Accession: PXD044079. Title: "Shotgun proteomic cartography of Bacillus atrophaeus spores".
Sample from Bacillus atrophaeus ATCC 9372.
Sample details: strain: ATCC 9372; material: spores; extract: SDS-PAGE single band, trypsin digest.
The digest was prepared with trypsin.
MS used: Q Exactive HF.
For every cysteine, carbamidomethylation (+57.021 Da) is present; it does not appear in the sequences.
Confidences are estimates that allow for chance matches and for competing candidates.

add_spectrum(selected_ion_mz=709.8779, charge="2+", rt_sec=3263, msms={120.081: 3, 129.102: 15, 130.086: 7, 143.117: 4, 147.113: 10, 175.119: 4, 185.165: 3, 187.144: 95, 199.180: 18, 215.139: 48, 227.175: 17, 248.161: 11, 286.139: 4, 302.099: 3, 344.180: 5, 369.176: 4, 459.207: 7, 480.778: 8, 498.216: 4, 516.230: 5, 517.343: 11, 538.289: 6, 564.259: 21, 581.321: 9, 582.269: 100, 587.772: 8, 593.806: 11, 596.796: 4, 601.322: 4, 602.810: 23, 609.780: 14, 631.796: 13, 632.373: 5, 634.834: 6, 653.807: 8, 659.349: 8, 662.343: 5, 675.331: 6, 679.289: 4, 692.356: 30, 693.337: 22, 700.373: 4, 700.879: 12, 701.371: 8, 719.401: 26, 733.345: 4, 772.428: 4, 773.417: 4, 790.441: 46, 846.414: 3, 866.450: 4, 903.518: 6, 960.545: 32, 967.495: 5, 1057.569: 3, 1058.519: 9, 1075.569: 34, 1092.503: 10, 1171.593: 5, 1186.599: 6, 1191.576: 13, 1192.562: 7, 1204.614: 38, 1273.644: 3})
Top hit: TLEDGLASDRITK, firm
Modified residues: none
Backbone bonds with an ion: 12 of 12
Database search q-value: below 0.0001
From protein: Homoserine dehydrogenase (BATR1942_13955, A0ABM5M0Z4)
Residues: 141-153
Neutral mass: 1417.741 Da
Identified fragments: 187.144 [a2+], 215.139 [b2+], 790.441 [y7+], 1204.614 [y11+], 1075.569 [y10+], 960.545 [y9+], 719.401 [y6+], 602.810 [y11++], 129.102 [y1-H2O+], 700.879 [precursor-H2O++], 517.343 [y4+], 593.806 [y11-H2O++], 248.161 [y2+], 147.113 [y1+], 1058.519 [b10+], 480.778 [y9++], 701.371 [precursor-NH3++], 659.349 [y12++], 459.207 [b4+], 130.086 [y1-NH3+], 903.518 [y8+], 1186.599 [y11-H2O+], 538.289 [y10++], 516.230 [b5+], 344.180 [b3+], 1171.593 [b11+], 632.373 [y5+], 498.216 [b5-H2O+], 772.428 [y7-H2O+], 773.417 [y7-NH3+], 286.139 [internal DGL], 1057.569 [y10-H2O+], 302.099 [internal EDG]